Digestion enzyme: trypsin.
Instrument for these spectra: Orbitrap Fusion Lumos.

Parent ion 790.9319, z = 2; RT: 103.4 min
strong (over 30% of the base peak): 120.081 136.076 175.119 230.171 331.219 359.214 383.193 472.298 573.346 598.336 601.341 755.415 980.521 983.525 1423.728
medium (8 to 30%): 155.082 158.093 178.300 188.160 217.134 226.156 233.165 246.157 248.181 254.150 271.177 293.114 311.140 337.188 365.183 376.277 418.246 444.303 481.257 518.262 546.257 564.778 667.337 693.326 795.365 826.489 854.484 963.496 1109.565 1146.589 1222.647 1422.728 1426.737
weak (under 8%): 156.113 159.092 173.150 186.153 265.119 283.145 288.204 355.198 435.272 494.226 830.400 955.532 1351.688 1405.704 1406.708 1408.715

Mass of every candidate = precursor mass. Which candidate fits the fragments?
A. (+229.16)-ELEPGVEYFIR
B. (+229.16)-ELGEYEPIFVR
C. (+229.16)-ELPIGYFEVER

A ((+229.16)-ELEPGVEYFIR).

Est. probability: 99%
Peak identities: 120.081 is immonium F, 136.076 is immonium Y, 155.082 is int PG, 158.093 is y1-NH3, 175.119 is y1, 230.171 is cleaved tag, 254.150 is int PGV, 265.119 is int EY-CO, 271.177 is y2-NH3, 283.145 is int YF-CO, 288.204 is y2, 293.114 is int EY, 311.140 is int YF, 331.219 is a1, 359.214 is b1, 383.193 is int EPGV, 418.246 is y3-NH3, 435.272 is y3, 444.303 is a2, 472.298 is b2, 546.257 is int PGVEY, 573.346 is a3, 598.336 is y4, 601.341 is b3, 693.326 is int PGVEYF, 755.415 is b5, 826.489 is a6, 854.484 is b6, 955.532 is a7, 963.496 is y8-NH3, 980.521 is y8, 983.525 is b7, 1109.565 is y9, 1146.589 is b8, 1222.647 is y10